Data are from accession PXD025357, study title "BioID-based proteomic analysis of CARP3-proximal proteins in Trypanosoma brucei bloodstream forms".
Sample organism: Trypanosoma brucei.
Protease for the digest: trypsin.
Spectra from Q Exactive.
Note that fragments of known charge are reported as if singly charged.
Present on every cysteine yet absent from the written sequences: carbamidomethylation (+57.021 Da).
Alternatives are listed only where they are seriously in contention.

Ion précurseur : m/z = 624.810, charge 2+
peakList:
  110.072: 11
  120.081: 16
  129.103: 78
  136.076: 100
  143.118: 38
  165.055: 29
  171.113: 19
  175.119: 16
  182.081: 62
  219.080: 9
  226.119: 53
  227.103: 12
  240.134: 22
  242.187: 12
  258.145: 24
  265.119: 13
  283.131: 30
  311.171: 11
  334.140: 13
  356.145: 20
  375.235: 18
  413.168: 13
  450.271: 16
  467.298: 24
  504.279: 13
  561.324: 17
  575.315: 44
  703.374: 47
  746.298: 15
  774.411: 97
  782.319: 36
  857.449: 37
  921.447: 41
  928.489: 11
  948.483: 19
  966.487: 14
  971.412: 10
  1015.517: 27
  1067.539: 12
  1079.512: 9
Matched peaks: 182.081 y1+ | 283.131 y2+ | 782.319 y7+ | 242.187 b2+ | 467.298 b4+ | 966.487 b9+ | 1067.539 b10+ | 265.119 y2-H2O+ | 450.271 b4-NH3+ | 948.483 b9-H2O+ | 356.145 internal-PEE | 413.168 internal-PEEG | 136.076 Y immonium
Match: KLPQPEEGSTY [very likely]
Modified residues: none; Molecular formula: C55H85N13O20; Theoretical neutral mass: 1247.6034 Da; Explained intensity: 33%; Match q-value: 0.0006; Protein: Ubiquitin-conjugating enzyme, putative (Tb11.02.0815, Q386I0); Protein positions: 128-138; Neutral mass: 1247.605 Da